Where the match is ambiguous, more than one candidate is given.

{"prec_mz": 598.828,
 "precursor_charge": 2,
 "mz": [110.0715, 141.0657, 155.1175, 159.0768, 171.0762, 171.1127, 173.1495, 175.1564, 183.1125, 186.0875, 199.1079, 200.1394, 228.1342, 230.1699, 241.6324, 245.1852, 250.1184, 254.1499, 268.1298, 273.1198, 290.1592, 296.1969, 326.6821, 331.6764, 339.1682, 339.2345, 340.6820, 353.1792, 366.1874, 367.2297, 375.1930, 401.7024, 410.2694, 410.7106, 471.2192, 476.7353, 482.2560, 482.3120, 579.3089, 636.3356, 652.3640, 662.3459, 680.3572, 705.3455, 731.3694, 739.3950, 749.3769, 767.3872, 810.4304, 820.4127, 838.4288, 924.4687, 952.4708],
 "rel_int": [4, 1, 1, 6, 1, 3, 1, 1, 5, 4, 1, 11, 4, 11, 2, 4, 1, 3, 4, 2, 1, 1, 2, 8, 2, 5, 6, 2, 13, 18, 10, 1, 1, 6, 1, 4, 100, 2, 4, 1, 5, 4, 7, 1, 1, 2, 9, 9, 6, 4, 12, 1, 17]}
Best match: (tmt)-HDPTSANLL
Posterior probability: 0.99
Not ruled out: -
Modified residues: a TMT 6/10/11-plex tag on the N-terminus | Bonds covered: 7 of 8 | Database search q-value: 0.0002 | Protein match: Serine/threonine-protein kinase D2 (PRKD2, Q9BZL6) | Position in protein: 98-106 | Taxon: Homo sapiens | Observed mass: 1195.641 Da | Cleavage: one end was not made by the enzyme | Residues whose order the peaks leave open: none
Peak labels: 110.0715 (immonium H) | 141.0657 (int(SA-18)) | 159.0768 (int(SA)) | 171.1127 (int(PT-28)) | 186.0875 (int(AN)) | 199.1079 (int(PT)) | 200.1394 (int(NL-28)) | 228.1342 (int(NL)) | 230.1699 (tag ion) | 245.1852 (y2) | 273.1198 (int(SAN)) | 331.6764 (b4-18^2) | 339.2345 (a1) | 340.6820 (b4^2) | 367.2297 (b1) | 375.1930 (b5-18^2) | 410.7106 (b6-18^2) | 471.2192 (int(PTSAN)) | 476.7353 (b7^2) | 482.2560 (b2) | 579.3089 (b3) | 652.3640 (a4) | 662.3459 (b4-18) | 680.3572 (b4) | 739.3950 (a5) | 749.3769 (b5-18) | 767.3872 (b5) | 810.4304 (a6) | 820.4127 (b6-18) | 838.4288 (b6) | 924.4687 (a7) | 952.4708 (b7)

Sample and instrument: The biological material was derived from Homo sapiens. Conditions of this sample: material: lysate mix of HEK293, K-562, HepG2 cells and placenta; method: kinobeads pull-down, TMT labelled. The peptides result from digestion with trypsin.